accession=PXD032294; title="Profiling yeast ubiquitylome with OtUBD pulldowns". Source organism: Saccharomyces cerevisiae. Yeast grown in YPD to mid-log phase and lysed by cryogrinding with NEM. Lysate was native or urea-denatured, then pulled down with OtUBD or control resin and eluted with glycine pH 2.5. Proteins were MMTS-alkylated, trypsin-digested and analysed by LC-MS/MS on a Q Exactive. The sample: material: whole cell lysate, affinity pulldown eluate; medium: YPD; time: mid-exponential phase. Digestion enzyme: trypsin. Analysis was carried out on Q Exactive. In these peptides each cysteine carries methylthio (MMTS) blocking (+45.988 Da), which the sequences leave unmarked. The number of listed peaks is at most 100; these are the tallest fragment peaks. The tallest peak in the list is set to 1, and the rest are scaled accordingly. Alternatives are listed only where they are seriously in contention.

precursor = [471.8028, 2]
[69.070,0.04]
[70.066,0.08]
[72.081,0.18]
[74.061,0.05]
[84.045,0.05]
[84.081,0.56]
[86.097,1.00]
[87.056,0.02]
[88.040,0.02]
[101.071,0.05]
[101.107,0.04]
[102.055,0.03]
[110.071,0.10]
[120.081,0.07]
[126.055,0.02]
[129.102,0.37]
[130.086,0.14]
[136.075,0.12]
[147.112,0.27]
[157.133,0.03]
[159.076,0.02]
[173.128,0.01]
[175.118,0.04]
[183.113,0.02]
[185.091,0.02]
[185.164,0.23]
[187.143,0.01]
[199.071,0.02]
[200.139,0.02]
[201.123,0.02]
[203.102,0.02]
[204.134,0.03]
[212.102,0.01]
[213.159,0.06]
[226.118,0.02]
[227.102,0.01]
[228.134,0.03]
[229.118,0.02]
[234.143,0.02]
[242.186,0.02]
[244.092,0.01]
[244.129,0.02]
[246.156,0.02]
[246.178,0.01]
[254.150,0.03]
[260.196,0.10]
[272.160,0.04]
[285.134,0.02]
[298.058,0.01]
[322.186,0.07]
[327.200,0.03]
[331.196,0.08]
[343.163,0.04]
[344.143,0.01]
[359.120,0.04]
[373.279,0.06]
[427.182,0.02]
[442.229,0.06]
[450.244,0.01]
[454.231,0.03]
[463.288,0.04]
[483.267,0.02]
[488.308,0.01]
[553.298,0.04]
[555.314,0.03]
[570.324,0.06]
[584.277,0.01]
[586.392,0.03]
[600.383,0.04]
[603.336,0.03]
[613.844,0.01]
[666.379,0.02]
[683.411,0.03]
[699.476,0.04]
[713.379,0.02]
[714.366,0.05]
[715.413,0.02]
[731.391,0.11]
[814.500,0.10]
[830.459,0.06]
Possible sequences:
1. KDLNVLLK: 0.99
Molecular formula: C43H79N11O12 | Monoisotopic mass: 941.5910 Da | Intensity explained: 70% | Cleavages seen: 6 of 7 | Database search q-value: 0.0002 | Protein: Serine/threonine-protein phosphatase T (PPT1, P53043) | Protein positions: 101-108 | Organism: Saccharomyces cerevisiae | Stretches of unproven order: N4-V5
Marked peaks: 72.08 [immonium V], 84.08 [immonium K-NH3], 86.10 [immonium L/I], 87.06 [immonium N], 88.04 [immonium D], 101.11 [a1], 129.10 [y1-H2O], 130.09 [y1-NH3], 147.11 [y1], 185.16 [internal VL-CO], 200.14 [internal LN-CO], 201.12 [internal DL-CO], 213.16 [internal VL], 226.12 [b2-H2O], 227.10 [b2-NH3], 228.13 [internal LN], 229.12 [internal DL], 242.19 [y2-H2O], 244.13 [b2], 260.20 [y2], 327.20 [internal LNV], 343.16 [internal DLN], 373.28 [y3], 442.23 [internal DLNV], 454.23 [b4-NH3], 463.29 [precursor-NH3²⁺], 553.30 [b5-NH3], 570.32 [b5], 586.39 [y5], 666.38 [b6-NH3], 683.41 [b6], 699.48 [y6], 814.50 [y7]